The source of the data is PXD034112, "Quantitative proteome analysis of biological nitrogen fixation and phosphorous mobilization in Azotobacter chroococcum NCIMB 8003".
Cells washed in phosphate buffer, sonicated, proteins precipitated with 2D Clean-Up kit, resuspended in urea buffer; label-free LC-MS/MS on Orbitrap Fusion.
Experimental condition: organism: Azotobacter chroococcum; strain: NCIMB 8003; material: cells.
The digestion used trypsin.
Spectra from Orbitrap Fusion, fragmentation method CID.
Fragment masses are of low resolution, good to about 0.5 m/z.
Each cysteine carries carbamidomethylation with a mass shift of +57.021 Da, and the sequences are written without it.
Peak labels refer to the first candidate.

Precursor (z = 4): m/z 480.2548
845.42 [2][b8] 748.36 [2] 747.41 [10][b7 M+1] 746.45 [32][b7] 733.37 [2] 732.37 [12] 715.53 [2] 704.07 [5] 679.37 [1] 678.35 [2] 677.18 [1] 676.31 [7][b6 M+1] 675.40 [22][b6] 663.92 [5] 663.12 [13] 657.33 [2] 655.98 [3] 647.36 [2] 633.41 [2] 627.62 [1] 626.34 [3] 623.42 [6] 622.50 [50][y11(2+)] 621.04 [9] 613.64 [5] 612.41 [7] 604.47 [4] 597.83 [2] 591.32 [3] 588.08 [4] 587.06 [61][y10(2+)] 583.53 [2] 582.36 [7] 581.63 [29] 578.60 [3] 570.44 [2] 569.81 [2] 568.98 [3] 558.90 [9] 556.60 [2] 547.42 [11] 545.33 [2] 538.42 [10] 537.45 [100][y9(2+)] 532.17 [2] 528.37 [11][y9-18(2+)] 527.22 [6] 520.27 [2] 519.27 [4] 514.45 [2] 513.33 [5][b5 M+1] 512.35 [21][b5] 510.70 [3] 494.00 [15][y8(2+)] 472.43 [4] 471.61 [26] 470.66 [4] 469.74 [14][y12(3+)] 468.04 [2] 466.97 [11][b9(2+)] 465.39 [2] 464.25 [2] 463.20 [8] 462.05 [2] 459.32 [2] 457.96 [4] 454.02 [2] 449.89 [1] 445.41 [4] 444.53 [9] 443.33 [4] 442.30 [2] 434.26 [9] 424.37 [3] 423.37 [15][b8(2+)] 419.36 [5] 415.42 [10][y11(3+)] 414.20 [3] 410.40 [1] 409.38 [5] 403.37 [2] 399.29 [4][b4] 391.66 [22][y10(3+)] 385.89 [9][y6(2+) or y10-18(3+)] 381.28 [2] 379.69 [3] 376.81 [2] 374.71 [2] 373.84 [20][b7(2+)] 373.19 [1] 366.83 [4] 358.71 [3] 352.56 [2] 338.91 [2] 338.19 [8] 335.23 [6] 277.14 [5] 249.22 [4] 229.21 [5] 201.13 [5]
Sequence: LGVEIYAVSTDTHFTHK
ID confidence: 0.99
Molecular formula: C87H132N22O27
Theoretical neutral mass: 1916.9632 Da
Mass error: +14.0 ppm
Share of listed intensity explained: 55%
Cleavages seen: 6 of 16
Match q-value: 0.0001
Precursor neutral mass: 1916.990 Da
Residues the ladder does not order: L1-E4, T10-K17